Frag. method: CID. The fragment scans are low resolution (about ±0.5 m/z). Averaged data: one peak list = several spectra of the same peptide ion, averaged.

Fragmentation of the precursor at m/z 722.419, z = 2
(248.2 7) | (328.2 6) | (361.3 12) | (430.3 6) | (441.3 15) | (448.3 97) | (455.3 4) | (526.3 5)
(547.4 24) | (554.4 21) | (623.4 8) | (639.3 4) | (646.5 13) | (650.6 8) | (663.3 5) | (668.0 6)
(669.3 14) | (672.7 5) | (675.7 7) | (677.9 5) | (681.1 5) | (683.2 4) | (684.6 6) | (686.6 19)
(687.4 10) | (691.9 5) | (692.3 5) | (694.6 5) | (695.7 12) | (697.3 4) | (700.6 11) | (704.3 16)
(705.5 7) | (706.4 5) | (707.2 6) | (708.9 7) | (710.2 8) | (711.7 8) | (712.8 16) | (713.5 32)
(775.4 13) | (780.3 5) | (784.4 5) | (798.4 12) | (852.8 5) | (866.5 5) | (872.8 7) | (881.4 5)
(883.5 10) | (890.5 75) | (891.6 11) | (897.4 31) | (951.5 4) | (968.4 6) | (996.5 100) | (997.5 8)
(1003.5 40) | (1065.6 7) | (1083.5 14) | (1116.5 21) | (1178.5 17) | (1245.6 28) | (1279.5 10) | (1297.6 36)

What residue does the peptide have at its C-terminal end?
Lysine [K].

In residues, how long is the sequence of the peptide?
13 residues.

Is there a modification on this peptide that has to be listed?
No modifications to list.

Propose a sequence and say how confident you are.
1) VVELIDEVVSLTK: 0.99

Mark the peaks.
y2 248.2
b3 328.2
y3 361.3
y4-18 430.3
b4 441.3
y4 448.3
a5 526.3
y5 547.4
b5 554.4
y11(2+) 623.4
y6 646.5
b6 669.3
prec-18(2+) 713.5
y7 775.4
b7-18 780.3
b7 798.4
y8 890.5
y8 isotope 891.6
b8 897.4
b9 996.5
b9 isotope 997.5
y9 1003.5
b10-18 1065.6
b10 1083.5
y10 1116.5
b11-18 1178.5
y11 1245.6
b12-18 1279.5
b12 1297.6

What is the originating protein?
Serine hydroxymethyltransferase, mitochondrial (shm2, Q10104), residues 428 to 440.

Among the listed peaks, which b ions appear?
b3, b4, b5, b6, b7, b8, b9, b10 and b12.

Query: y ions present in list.
y2, y3, y4, y5, y6, y7, y8, y9, y10 and y11.